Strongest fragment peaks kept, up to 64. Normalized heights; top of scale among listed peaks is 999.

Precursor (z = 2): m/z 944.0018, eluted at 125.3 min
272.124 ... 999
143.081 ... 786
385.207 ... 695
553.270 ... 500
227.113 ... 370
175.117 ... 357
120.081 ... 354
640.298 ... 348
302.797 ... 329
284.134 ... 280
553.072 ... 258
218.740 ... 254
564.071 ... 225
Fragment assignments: y2 (227.113), y3 (284.134), y6 (553.270), y7 (640.298), b2 (143.081), b3 (272.124), b4 (385.207)
Call: AAELIGIDIHTISPTAGHA [highly likely, 90%]
Mods: none; Calculated monoisotopic mass: 1885.9898 Da; Mass error: -0.4 ppm; Bonds covered: 7 of 18; Organism: Proteus mirabilis

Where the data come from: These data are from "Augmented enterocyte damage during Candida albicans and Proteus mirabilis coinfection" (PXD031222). The study's record names Candida albicans and Proteus mirabilis HI4320. The sample: strain: HI4320; medium: KBM cell culture medium; treatment: none (unconditioned medium); time: 5 h. Protease for the digest: trypsin. Spectra from Q Exactive HF.